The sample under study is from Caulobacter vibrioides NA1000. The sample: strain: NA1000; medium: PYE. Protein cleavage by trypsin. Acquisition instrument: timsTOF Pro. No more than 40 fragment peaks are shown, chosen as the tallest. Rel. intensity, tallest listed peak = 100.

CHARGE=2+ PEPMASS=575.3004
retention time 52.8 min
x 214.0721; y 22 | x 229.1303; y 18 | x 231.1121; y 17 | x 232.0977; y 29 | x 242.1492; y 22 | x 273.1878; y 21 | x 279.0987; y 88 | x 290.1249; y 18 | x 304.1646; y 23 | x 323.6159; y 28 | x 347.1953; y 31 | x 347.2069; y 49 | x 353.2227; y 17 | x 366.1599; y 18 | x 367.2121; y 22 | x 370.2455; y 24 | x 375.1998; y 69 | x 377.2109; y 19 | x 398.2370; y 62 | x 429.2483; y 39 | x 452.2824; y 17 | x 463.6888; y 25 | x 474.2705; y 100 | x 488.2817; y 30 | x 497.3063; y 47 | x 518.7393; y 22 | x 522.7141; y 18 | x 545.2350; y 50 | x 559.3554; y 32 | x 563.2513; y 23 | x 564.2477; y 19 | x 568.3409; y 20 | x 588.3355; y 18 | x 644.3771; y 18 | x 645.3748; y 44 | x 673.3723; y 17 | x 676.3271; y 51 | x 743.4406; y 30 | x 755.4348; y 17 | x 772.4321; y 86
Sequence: AGFVVLQGVME
Confidence: high, 99%
Mods: none; Error: -3.2 ppm; Explained intensity: 46%; Backbone bonds with an ion: 5 of 10; Source protein: UDP-N-acetylglucosamine--N-acetylmuramyl-(pentapeptide) pyrophosphoryl-undecaprenol N-acetylglucosamine transferase (murG, B8H091); Species: Caulobacter vibrioides
Fragment annotation: 279.0987 [y2] | 304.1646 [internal GFV] | 347.2069 [a4] | 375.1998 [b4] | 398.2370 [internal VLQG] | 474.2705 [b5] | 545.2350 [y5-H2O] | 563.2513 [y5] | 676.3271 [y6] | 772.4321 [b8]